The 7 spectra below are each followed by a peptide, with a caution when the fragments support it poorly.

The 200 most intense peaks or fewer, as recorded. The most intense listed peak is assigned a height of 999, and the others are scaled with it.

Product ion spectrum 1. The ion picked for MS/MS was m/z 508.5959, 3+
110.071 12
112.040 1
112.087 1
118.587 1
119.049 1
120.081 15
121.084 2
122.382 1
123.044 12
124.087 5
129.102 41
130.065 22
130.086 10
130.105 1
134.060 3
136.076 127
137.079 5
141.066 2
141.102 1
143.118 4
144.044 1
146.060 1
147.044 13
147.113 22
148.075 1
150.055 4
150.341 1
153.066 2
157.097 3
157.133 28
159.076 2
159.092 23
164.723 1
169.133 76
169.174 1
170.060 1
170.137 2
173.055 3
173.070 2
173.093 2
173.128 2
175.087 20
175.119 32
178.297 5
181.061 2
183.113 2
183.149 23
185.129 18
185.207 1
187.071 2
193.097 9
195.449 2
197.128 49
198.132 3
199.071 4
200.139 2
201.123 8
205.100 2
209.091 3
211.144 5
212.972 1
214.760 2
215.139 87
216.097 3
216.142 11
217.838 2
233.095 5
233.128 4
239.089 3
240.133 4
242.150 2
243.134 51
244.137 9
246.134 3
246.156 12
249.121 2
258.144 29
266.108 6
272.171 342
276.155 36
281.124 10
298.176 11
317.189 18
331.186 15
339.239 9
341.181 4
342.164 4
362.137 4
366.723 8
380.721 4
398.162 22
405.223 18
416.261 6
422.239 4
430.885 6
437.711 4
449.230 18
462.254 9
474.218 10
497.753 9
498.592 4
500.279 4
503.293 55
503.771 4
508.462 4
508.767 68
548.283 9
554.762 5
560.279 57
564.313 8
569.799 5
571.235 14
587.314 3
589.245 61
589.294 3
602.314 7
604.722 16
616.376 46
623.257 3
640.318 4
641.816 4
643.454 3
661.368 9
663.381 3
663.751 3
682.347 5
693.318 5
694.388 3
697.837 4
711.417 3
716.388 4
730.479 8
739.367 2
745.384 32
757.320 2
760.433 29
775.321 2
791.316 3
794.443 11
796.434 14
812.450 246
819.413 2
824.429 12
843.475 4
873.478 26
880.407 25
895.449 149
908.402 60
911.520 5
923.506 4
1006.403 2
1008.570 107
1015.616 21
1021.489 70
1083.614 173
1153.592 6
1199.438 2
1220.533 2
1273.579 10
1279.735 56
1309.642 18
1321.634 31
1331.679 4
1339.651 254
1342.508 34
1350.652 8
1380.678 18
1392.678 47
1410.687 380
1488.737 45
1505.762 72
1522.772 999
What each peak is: 175.119 = y1 +R; 416.261 = y3 +QI; 503.293 = y4 +S; 616.376 = y5 +L; 1153.592 = y9; 641.816 = y10++ +E; 1339.651 = y11 +G; 1410.687 = y12 +A; 185.129 = b2 +LA; 242.150 = b3 +G; 398.162 = b7++; 908.402 = b8 +L; 1021.489 = b9 +L; 554.762 = b10++ +S; 1321.634 = y11-H2O; 1392.678 = y12-H2O; 157.133 = a2; 880.407 = a8; 112.087 = immonium R-NH3
Proposed sequence: LAGEKEELLSQIR plus a calcium ion in place of two protons (+37.947 Da), site not determined
Posterior probability: 90%
Species: Homo sapiens

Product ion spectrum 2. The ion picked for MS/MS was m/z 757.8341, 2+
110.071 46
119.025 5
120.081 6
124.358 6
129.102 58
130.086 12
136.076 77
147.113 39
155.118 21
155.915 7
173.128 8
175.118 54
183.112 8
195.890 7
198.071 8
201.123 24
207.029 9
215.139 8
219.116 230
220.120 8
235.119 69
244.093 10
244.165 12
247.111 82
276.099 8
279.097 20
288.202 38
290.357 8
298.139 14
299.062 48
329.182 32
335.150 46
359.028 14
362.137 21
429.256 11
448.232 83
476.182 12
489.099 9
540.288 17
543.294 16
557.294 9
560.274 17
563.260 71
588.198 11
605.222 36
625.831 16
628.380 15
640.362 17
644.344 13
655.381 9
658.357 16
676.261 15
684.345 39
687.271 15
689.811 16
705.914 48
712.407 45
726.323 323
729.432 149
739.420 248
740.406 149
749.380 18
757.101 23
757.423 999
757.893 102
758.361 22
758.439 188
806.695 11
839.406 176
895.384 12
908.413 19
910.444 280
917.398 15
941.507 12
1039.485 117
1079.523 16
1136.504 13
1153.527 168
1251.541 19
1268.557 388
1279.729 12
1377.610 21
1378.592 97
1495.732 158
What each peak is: -
Proposed sequence: unidentified

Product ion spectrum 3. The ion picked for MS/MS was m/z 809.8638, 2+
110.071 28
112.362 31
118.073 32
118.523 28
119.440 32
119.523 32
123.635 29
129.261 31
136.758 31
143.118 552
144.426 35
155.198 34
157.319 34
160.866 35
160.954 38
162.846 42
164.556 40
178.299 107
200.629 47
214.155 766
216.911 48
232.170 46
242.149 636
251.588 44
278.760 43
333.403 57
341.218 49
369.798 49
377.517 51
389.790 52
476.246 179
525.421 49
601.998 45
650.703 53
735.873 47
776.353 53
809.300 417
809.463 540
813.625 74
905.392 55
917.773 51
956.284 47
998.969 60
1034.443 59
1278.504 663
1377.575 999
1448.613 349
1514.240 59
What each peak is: -
Proposed sequence: no peptide assigned

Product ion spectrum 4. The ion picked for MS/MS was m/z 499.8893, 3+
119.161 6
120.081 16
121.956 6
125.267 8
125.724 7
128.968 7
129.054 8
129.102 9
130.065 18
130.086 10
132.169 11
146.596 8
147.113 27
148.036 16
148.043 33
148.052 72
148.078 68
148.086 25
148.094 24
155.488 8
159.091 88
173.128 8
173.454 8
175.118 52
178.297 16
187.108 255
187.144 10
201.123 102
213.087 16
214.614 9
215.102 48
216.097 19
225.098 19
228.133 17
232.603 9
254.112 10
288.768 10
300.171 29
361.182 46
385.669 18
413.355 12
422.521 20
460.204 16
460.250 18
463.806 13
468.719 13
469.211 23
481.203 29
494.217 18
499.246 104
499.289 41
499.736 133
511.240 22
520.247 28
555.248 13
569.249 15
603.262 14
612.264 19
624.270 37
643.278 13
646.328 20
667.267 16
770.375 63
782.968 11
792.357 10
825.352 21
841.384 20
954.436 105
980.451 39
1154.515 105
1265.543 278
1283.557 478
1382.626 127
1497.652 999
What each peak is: 175.118 = y1 +R; 361.182 = y3 +GE; 460.250 = y4 +V; 646.328 = y5 +W; 520.247 = y8++ +E(+37.95)IL; 1154.515 = y9 +D; 1283.557 = y10 +E; 1382.626 = y11 +V; 215.102 = b2 +DV; 511.240 = y8-H2O++; 569.249 = y9-NH3++; 1265.543 = y10-H2O; 187.108 = a2; 494.217 = p-NH3+++; 1497.652 = p; 300.171 = int. LW; 159.091 = immonium W
Proposed sequence: DVEDEILWVGER, carrying a calcium ion in place of two protons (+37.947 Da) at an undetermined site
Posterior probability: 90%
Species: Homo sapiens

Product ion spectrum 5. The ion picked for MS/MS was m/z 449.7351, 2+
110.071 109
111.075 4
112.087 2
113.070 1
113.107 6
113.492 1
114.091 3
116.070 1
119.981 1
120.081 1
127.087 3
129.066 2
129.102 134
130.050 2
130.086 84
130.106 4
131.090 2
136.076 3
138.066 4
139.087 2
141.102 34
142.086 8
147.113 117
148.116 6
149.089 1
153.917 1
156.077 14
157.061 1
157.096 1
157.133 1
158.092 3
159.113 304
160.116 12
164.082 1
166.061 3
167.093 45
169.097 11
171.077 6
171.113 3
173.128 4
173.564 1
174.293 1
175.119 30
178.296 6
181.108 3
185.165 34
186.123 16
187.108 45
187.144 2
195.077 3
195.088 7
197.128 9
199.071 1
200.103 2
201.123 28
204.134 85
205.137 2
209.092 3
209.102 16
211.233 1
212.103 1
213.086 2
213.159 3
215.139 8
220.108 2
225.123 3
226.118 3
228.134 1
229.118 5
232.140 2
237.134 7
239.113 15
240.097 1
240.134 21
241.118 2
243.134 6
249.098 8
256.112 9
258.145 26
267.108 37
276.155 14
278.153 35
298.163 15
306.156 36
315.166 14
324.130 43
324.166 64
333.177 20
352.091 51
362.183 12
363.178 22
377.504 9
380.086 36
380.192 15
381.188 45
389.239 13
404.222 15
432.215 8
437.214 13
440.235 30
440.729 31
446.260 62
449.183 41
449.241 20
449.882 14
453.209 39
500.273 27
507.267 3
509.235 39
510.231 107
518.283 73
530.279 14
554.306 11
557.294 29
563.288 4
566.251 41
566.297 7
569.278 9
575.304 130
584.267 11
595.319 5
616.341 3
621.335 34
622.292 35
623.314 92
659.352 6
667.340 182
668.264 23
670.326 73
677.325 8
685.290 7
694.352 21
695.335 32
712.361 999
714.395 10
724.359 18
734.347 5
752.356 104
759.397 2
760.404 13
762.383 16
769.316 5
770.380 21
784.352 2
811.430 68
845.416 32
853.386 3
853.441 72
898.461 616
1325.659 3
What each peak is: 147.113 = y1 +K; 276.155 = y2 +E; 389.239 = y3 +L; 518.283 = y4 +E; 712.361 = y5 +H(+57.02); 811.430 = y6 +V; 187.108 = b2 +SV; 381.188 = b3 +H(+57.02); 510.231 = b4 +E; 623.314 = b5 +L; 752.356 = b6 +E; 129.102 = y1-H2O; 130.086 = y1-NH3; 258.145 = y2-H2O; 500.273 = y4-H2O; 694.352 = y5-H2O; 695.335 = y5-NH3; 169.097 = b2-H2O; 363.178 = b3-H2O; 734.347 = b6-H2O; 159.113 = a2; 595.319 = a5; 724.359 = a6; 440.729 = p-H2O++; 898.461 = p; 215.139 = int. EL-CO; 225.123 = int. EL-H2O; 243.134 = int. EL; 324.130 = int. H(+57.02)E; 437.214 = int. H(+57.02)EL; 110.071 = immonium H; 111.075 = immonium H M+1; 130.106 = y1-H2O M+1; 131.090 = y1-NH3 M+1; 148.116 = y1 M+1; 160.116 = a2 M+1
Proposed sequence: SVH(+57.02)ELEK
Posterior probability: 50%
Competing matches: SVHE(+57.02)LEK 25%; another sequence or form 25%
Localization is not certain.

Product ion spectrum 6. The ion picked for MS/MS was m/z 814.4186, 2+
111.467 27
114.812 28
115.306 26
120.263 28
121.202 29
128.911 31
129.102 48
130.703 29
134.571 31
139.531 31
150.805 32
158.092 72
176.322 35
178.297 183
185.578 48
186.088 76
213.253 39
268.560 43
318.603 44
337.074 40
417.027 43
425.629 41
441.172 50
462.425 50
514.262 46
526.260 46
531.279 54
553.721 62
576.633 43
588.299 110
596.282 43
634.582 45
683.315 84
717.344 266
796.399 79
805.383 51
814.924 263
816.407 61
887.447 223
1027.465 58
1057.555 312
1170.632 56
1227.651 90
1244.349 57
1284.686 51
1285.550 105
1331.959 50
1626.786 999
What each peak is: -
Proposed sequence: unidentified

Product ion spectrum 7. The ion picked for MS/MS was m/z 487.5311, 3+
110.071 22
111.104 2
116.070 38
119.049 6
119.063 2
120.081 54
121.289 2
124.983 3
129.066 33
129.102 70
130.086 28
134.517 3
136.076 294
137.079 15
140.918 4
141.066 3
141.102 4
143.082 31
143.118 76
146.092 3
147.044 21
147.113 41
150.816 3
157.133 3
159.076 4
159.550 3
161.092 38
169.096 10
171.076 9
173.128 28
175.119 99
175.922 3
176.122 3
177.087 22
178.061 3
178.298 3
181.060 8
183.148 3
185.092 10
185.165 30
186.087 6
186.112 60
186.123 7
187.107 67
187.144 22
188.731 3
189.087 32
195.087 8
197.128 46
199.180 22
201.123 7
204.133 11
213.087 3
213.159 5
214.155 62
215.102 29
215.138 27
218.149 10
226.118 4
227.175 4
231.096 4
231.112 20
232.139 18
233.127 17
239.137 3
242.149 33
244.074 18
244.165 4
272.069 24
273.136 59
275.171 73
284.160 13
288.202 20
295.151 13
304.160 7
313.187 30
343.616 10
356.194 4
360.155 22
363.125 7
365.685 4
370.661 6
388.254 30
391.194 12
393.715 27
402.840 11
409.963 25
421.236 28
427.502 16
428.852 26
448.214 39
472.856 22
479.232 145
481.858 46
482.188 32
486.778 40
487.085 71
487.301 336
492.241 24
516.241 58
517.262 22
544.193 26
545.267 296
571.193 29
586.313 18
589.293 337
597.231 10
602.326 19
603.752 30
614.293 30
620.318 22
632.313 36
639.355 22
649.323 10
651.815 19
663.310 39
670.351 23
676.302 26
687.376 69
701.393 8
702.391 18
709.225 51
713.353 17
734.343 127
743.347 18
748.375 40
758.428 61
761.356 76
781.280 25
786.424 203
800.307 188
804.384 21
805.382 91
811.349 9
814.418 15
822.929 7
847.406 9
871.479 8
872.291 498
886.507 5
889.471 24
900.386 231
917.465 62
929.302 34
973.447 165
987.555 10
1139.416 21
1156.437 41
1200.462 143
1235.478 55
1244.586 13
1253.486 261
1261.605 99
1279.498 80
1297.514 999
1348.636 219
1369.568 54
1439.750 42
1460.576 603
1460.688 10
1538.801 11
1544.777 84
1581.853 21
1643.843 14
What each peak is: 175.119 = y1 +R; 304.160 = y2 +E; 391.194 = y3 +S; 492.241 = y4 +T; 589.293 = y5 +P; 295.151 = y5++; 544.193 = y9++; 1200.462 = y10 +L; 1297.514 = y11 +P; 872.291 = b7; 363.125 = y6-NH3++; 1279.498 = y11-H2O; 356.194 = b3-H2O; 1139.416 = b10-H2O; 233.127 = a2; 481.858 = p-NH3+++; 1460.576 = p; 709.225 = int. PLNC(+57.02)AD(+37.95); 136.076 = immonium Y; 137.079 = immonium Y M+1; 176.122 = y1 M+1; 482.188 = p-NH3+++ M+1
Proposed sequence: YPLNC(+57.02)ADPTSER, carrying a calcium ion in place of two protons (+37.947 Da) at an undetermined site
Posterior probability: 90%
Species: Homo sapiens

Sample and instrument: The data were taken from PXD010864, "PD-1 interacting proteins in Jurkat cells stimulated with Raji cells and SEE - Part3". The biological material was derived from Homo sapiens. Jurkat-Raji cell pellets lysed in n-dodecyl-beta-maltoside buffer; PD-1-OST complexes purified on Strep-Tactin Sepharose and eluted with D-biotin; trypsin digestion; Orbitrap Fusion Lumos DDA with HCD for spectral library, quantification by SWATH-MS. The peptides result from digestion with trypsin. The measurements were made on Orbitrap Fusion Lumos. Where isotope peaks gave a fragment's charge, it was converted to its singly charged m/z.